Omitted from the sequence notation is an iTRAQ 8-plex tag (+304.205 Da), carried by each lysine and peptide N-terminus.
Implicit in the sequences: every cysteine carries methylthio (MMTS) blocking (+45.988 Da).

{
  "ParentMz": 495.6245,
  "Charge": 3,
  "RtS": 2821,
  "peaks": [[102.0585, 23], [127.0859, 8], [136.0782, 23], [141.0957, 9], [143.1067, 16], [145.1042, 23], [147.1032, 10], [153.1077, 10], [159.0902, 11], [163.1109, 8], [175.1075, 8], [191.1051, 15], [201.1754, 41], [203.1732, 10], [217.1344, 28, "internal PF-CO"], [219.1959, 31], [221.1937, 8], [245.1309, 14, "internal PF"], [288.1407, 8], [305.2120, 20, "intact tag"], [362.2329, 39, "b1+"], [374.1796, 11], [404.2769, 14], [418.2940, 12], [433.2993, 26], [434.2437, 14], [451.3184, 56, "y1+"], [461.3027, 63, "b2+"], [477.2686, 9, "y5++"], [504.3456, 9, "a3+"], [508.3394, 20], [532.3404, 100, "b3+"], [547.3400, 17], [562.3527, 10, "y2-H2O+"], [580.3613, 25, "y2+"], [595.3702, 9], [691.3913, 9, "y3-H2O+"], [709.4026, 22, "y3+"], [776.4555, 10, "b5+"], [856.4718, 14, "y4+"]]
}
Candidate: GVAPFEEK [firm]
Modified residues: only the fixed ones; Theoretical neutral mass: 1483.8496 Da; Error: +1.4 ppm; Matched intensity: 53%; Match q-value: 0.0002; Measured neutral mass: 1483.852 Da; Order not fixed by the main ion series: none

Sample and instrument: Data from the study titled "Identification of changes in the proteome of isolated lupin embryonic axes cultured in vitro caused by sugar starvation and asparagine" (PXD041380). Organisms in this study: Lupinus albus and Lupinus mutabilis. The study asks how sugar starvation and asparagine feeding change the proteome of lupin embryonic axes, with a focus on lipid breakdown, peroxisomes and autophagy. Embryonic axes of white lupin and Andean lupin were isolated from imbibed seeds and cultured for 96 h in the dark on Heller medium with or without 60 mM sucrose, each with or without 35 mM asparagine. Proteins were compared by multiplexed iTRAQ labelling in three independent experiments. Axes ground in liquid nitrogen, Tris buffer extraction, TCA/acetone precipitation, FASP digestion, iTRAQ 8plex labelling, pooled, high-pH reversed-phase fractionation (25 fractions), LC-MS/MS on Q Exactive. Experimental condition: material: embryonic axes; time: 96 h in vitro culture; medium: Heller medium. Digest: trypsin. The measurements were made on Q Exactive.